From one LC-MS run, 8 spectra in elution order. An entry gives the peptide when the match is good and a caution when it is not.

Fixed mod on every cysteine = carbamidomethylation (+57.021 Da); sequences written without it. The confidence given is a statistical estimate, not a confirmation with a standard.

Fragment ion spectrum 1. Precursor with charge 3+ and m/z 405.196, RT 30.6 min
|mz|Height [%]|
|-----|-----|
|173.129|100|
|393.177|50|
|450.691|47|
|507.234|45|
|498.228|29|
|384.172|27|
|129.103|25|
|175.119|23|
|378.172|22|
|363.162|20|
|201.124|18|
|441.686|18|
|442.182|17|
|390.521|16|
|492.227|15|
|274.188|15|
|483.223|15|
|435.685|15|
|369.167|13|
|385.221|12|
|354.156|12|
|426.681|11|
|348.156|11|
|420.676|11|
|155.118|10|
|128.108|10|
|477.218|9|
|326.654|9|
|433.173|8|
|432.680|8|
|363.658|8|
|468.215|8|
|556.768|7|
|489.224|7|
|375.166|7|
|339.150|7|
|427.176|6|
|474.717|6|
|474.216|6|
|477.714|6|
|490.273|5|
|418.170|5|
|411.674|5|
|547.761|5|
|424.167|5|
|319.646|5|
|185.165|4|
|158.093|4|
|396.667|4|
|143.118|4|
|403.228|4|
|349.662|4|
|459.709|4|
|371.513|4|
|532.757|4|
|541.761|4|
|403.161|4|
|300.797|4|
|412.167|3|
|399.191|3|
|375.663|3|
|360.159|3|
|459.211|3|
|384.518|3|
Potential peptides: {"TVLDSGISEVR and a calcium ion in place of two protons (+37.947 Da), position not fixed by the fragments": "good"}
Protein: Alpha-crystallin A chain (CRYAA, P02489)
Fragment annotation: y1-NH3+ (158.093), a2+ (173.129), y1+ (175.119), b2+ (201.124), y2+ (274.188), y8+++ (300.797), y6++ (349.662), y10+++ (371.513), y7-H2O++ (384.172), y7++ (393.177), p-H2O+++ (399.191), y8-H2O++ (441.686), y8-NH3++ (442.182), y8++ (450.691), y9-H2O++ (498.228), y9++ (507.234), y10-H2O++ (547.761), y10++ (556.768)

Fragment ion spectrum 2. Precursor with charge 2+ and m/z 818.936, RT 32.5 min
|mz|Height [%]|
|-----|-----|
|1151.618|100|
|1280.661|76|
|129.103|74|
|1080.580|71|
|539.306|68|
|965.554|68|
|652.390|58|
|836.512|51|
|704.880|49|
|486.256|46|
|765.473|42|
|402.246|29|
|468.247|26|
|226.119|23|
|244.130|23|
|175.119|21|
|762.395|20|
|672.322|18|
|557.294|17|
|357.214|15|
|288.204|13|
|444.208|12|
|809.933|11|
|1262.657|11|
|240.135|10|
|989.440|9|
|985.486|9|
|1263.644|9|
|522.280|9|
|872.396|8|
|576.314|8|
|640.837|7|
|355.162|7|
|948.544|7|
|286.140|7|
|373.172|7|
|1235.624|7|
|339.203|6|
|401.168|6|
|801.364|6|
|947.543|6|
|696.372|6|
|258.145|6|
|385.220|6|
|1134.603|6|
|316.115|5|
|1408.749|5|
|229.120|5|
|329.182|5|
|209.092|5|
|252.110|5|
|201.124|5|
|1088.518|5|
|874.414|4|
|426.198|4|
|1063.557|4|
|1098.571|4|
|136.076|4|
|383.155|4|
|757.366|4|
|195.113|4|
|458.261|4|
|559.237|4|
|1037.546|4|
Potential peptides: {"LN[Deamidated]KEADEALLHNLR": "firm"}
PTMs: deamidation on N2
Bond coverage: 13 of 13
Protein: Filensin (BFSP1, Q12934)
Fragment annotation: y1+ (175.119), a2+ (201.124), b2+ (229.120), internal KE-H2O (240.135), internal N[Deamidated]K (244.130), internal HN (252.110), internal KE (258.145), y2+ (288.204), internal EAD (316.115), internal KEA (329.182), b3-H2O+ (339.203), internal N[Deamidated]KE-H2O (355.162), b3+ (357.214), internal N[Deamidated]KE (373.172), y3-NH3+ (385.220), y3+ (402.246), internal N[Deamidated]KEA (444.208), a4+ (458.261), b4-H2O+ (468.247), b4+ (486.256), y4-NH3+ (522.280), y4+ (539.306), b5+ (557.294), y10++ (576.314), y11++ (640.837), y5+ (652.390), b6+ (672.322), y12-NH3++ (696.372), y12++ (704.880), y13++ (762.395), y6+ (765.473), b7+ (801.364), p-H2O++ (809.933), y7+ (836.512), b8+ (872.396), y8-H2O+ (947.543), y8-H2O+ isotope (948.544), y8+ (965.554), b9+ (985.486), y9-NH3+ (1063.557), y9+ (1080.580), b10+ (1098.571), y10+ (1151.618), b11+ (1235.624), y11-H2O+ (1262.657), y11-NH3+ (1263.644), y11+ (1280.661), y12+ (1408.749)

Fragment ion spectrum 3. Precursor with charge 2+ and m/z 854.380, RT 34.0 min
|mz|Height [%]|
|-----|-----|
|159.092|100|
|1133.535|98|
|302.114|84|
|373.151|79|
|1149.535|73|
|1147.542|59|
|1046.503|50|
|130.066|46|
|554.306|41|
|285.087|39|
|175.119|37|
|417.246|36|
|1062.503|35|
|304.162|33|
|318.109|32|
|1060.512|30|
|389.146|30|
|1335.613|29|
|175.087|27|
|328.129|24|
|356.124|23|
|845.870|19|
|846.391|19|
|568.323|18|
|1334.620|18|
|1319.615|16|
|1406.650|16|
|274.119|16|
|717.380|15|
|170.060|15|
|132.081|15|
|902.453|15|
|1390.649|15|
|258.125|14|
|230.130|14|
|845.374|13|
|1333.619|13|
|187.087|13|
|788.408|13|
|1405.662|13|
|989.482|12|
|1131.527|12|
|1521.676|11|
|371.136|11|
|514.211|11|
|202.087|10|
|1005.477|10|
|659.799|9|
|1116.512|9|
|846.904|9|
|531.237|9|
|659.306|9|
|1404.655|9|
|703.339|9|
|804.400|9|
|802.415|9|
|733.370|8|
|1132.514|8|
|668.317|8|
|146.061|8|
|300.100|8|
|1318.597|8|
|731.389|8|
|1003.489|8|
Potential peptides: no reliable match

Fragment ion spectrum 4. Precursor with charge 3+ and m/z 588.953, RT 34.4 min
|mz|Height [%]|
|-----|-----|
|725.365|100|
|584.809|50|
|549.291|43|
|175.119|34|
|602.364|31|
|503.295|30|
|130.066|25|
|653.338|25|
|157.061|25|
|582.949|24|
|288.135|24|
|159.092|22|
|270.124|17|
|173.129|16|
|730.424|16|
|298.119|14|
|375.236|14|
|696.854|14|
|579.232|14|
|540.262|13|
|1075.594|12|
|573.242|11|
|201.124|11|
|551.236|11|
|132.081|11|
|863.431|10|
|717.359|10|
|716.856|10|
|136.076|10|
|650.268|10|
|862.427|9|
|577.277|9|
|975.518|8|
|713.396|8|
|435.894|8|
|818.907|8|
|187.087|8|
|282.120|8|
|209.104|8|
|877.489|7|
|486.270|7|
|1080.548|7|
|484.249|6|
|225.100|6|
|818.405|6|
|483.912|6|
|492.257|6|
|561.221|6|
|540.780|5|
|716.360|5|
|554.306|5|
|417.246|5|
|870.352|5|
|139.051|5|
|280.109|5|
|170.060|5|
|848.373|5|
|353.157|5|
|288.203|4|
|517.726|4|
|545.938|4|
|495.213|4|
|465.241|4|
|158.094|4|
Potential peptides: no confident match

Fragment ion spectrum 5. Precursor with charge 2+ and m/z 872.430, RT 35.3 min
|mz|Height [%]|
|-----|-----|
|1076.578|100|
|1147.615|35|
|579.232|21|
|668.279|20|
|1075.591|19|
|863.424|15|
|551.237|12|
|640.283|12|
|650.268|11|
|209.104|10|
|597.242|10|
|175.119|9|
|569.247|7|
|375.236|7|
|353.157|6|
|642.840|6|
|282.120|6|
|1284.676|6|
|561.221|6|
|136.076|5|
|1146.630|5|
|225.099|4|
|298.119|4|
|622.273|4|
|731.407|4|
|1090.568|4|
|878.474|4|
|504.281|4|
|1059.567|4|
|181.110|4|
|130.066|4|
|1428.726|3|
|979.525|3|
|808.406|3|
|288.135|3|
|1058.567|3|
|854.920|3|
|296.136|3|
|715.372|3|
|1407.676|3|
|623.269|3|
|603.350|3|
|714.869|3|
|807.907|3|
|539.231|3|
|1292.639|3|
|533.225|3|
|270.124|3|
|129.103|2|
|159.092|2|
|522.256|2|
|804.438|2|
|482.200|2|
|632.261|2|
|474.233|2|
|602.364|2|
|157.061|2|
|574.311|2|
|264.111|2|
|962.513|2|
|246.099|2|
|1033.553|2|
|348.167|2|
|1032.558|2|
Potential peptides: {"EWGSHAPTFQVQ[Deamidated]SIR": "good", "EWGSHAPTFQ[Deamidated]VQSIR": "speculative"}
The site of the modification is ambiguous.
PTMs: deamidation on Q12
Bond coverage: 12 of 14
Protein: Beta-crystallin A4 (CRYBA4, P53673)
Fragment annotation (best match): imm W (159.092), y1+ (175.119), internal HA-CO (181.110), internal HA (209.104), internal SH (225.099), internal GSH-H2O (264.111), internal GSH (282.120), a2+ (288.135), internal SHA (296.136), b2-H2O+ (298.119), internal GSHA (353.157), y3+ (375.236), internal PTFQ (474.233), y4+ (504.281), a5+ (569.247), y10++ (574.311), b5-H2O+ (579.232), b5+ (597.242), y5+ (603.350), a6+ (640.283), y11++ (642.840), b6-H2O+ (650.268), b6+ (668.279), y13++ (714.869), y13++ isotope (715.372), y6+ (731.407), y14++ (807.907), y14++ isotope (808.406), p-H2O++ (863.424), y7+ (878.474), y8+ (979.525), y9-H2O+ (1058.567), y9-H2O+ isotope (1059.567), y9+ (1076.578), y10+ (1147.615), y11+ (1284.676), y13+ (1428.726)

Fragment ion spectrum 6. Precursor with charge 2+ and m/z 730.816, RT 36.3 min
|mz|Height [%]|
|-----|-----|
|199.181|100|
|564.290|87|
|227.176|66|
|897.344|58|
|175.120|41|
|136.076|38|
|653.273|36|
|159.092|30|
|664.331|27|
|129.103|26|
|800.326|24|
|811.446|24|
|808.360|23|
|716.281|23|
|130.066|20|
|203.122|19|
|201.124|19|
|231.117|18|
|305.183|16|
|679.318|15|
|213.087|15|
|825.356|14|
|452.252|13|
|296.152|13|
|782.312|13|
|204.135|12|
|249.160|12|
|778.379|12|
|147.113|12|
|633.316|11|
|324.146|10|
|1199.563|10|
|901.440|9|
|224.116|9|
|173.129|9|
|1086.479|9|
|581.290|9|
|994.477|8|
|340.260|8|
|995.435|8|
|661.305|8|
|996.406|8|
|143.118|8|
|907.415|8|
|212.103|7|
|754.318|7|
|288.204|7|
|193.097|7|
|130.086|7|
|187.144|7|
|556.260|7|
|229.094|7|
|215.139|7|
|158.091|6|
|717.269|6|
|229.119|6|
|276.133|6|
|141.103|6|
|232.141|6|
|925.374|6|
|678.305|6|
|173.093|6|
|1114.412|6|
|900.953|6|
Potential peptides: {"MVVWDEDGFQGR with a sodium ion in place of a proton (+21.982 Da); the site is not settled": "good"}
Protein: Beta-crystallin A4 (CRYBA4, P53673)
Fragment annotation: y1-NH3+ (158.091), imm W (159.092), y1+ (175.120), a2+ (203.122), b2+ (231.117), y2+ (232.141), y5+ (564.290), b5+ (653.273), y6-H2O+ (661.305), y6+ (679.318), a6+ (754.318), b6+ (782.312), y7+ (808.360), b7+ (897.344)

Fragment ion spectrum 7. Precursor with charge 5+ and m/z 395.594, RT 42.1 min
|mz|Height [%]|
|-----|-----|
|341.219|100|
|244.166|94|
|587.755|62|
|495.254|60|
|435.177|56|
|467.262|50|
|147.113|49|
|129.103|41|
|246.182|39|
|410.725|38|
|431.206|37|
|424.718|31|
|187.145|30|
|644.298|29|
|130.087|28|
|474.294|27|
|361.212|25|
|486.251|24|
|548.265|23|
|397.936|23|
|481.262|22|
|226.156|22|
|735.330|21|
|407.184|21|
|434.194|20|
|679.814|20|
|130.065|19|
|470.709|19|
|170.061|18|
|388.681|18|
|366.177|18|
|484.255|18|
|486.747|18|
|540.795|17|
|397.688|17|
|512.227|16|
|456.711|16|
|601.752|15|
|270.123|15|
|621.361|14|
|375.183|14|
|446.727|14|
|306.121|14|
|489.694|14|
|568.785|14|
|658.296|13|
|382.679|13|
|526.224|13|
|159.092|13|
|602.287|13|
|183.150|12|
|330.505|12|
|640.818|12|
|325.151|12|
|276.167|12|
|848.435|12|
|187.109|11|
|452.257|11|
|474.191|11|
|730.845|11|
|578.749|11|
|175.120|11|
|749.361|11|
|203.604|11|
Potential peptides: {"QWHLEGSFPVLATEPPK, carrying a calcium ion in place of two protons (+37.947 Da) at an undetermined site": "tentative"}
Fragment annotation: y1-H2O+ (129.103), y1-NH3+ (130.087), y1+ (147.113), imm W (159.092), y2-H2O+ (226.156), y2+ (244.166), y3+ (341.219), y7-NH3++ (388.681), b3-H2O+ (434.194), b3-NH3+ (435.177), y8++ (446.727), y9-H2O++ (486.251), y9++ (495.254), b4-NH3+ (548.265), y10++ (568.785), y12++ (640.818)

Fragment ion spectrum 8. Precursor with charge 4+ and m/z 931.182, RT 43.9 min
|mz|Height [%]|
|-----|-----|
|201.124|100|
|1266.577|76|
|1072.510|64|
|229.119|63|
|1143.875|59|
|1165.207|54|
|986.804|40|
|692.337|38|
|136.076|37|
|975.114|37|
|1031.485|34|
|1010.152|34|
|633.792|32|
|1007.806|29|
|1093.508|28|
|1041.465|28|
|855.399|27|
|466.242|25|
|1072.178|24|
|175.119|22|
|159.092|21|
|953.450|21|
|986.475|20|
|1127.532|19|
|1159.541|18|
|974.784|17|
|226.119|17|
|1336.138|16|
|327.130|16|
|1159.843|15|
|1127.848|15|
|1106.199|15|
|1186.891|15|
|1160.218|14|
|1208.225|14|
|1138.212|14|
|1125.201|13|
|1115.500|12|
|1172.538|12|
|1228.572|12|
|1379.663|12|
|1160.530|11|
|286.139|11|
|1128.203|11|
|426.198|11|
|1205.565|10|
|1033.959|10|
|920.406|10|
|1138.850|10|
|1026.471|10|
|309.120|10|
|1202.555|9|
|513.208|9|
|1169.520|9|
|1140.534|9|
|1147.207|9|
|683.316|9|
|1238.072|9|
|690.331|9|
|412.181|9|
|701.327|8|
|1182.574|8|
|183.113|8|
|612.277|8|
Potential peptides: {"VEGGTWAVYERPNFAGYM[Oxidation]YILPQGEYPEYQR, carrying a sodium ion in place of a proton (+21.982 Da) at an undetermined site": "fair", "VEGGTWAVYERP[Oxidation]NFAGYMYILPQGEYPEYQR plus a sodium ion in place of a proton (+21.982 Da), site not determined": "speculative"}
The site of the modification is ambiguous.
Protein: Gamma-crystallin S (CRYGS, P22914)
Fragment annotation (best match): imm Y (136.076), imm W (159.092), y1+ (175.119), a2+ (201.124), internal PQ (226.119), b2+ (229.119), b3+ (286.139), internal PQGE (412.181), b5-H2O+ (426.198), y3+ (466.242), b6-H2O+ (612.277), y10++ (633.792), b7-H2O+ (683.316), y11++ (690.331), y5+ (692.337), b7+ (701.327), y6+ (855.399), y23+++ (974.784), y23+++ isotope (975.114), y24+++ (1007.806), y25+++ (1031.485), b18++ (1033.959), y8+ (1041.465), y26+++ (1093.508), b19++ (1115.500), y29+++ (1165.207), y9+ (1169.520), y30+++ (1208.225), b21++ (1228.572), y10+ (1266.577), y11+ (1379.663)

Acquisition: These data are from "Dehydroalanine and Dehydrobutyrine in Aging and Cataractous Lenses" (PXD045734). The biological material was derived from Homo sapiens. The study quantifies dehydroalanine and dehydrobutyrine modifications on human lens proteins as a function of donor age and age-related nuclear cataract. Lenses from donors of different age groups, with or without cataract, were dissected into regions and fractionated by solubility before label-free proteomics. The proteins underwent trypsin digestion. Data were collected with HCD fragmentation on Q Exactive.